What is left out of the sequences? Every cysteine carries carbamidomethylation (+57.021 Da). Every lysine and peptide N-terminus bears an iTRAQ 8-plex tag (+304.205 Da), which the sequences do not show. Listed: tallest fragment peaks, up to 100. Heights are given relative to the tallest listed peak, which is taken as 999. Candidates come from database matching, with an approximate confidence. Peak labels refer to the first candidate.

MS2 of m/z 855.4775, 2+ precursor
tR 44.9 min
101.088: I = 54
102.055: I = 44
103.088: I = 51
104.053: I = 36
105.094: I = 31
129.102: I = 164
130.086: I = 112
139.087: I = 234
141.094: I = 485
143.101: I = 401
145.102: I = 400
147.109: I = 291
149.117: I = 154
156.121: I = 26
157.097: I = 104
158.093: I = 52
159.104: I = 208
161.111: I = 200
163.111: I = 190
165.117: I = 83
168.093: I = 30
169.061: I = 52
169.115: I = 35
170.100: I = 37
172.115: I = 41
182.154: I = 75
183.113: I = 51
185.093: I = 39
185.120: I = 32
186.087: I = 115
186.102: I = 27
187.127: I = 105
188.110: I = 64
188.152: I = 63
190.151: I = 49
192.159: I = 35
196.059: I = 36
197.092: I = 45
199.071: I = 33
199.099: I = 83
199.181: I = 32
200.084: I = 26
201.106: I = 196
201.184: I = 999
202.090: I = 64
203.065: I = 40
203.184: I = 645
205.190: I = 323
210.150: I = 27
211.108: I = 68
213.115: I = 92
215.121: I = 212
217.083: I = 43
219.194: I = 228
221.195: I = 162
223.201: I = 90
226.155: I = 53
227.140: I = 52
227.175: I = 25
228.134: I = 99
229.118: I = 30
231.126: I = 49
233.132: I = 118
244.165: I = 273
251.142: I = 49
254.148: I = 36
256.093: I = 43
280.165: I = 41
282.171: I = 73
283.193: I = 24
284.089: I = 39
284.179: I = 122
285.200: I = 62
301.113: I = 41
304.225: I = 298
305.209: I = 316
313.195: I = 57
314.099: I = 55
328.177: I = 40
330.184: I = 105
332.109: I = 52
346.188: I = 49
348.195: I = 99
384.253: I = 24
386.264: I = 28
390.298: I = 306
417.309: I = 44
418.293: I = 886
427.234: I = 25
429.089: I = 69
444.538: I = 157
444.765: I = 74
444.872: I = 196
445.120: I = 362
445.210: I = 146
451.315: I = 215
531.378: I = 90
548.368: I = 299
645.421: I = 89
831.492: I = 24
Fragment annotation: 102.055: immonium E; 305.209: whole tag; 390.298: a1; 418.293: b1; 451.315: y1; 531.378: b2; 548.368: y2; 645.421: b3; 831.492: b5
Best match: IINADSEDPK
Certainty: fairly confident, 90%
PTMs: only the fixed ones | Calculated mass: 1708.9457 Da | Error: -3.1 ppm | Matched intensity: 18% | Cleavages seen: 6 of 9 | Measured neutral mass: 1708.940 Da | Residues the ladder does not order: A4-D5, S6-D8

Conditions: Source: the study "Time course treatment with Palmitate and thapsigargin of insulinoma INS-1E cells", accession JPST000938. Taxon: Rattus rattus. The sample: material: INS-1E insulinoma cells; strain: INS-1E. Digestion of the proteins employed trypsin. Fragmentation was carried out by HCD, with LTQ Orbitrap Velos as the instrument.